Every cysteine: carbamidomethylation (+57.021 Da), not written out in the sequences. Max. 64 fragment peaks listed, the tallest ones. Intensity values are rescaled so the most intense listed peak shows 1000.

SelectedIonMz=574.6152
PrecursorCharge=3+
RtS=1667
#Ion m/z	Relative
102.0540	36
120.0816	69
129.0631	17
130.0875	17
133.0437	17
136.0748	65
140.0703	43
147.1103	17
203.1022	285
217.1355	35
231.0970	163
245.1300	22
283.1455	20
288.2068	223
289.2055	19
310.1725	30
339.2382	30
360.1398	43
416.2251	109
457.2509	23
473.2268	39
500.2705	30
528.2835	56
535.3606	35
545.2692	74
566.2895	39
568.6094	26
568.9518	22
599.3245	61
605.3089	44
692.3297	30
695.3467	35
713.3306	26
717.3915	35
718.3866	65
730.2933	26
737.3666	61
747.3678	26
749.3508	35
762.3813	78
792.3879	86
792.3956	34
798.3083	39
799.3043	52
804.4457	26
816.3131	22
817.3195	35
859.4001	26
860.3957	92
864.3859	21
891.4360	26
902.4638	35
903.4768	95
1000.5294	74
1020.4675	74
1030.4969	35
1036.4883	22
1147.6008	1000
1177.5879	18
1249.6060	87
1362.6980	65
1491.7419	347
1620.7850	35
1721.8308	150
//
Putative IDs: {"TEEITKEEYAAFYK": "99%"}
Modifications: none | Theoretical neutral mass: 1720.8196 Da | Mass error: +2.4 ppm | Bonds covered: 12 of 13 | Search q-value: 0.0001 | Source protein: Heat shock protein like (CEY00_Acc19297, A0A2R6QD26) | Protein's organism: Actinidia chinensis | Observed mass: 1720.824 Da | Order taken from the database: T5-K6
Peak annotations: [(102.0540, "immonium E"), (120.0816, "immonium F"), (130.0875, "y1-17"), (136.0748, "immonium Y"), (147.1103, "y1"), (203.1022, "a2"), (231.0970, "b2"), (310.1725, "y2"), (360.1398, "b3"), (457.2509, "y3"), (473.2268, "b4"), (528.2835, "y4"), (568.6094, "p-18^3+"), (599.3245, "y5"), (737.3666, "y12-18^2+"), (762.3813, "y6"), (891.4360, "y7"), (1020.4675, "y8"), (1249.6060, "y10"), (1362.6980, "y11"), (1491.7419, "y12"), (1620.7850, "y13"), (1721.8308, "p")]
Likely co-fragmented peptide: KPLPVCYDGFEPSGR [z=3] - b3 339.2382, y4 416.2251, b5 535.3606, y5 545.2692, y8 864.3859

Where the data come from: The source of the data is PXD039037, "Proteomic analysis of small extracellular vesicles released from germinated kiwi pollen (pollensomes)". Taxon: Actinidia chinensis. Sample details: material: extracellular vesicles from pollen; treatment: germinated pollen; medium: germination medium (10% sucrose, boric acid, calcium nitrate). Peptides were generated by digestion with trypsin. Data acquired on TripleTOF 6600.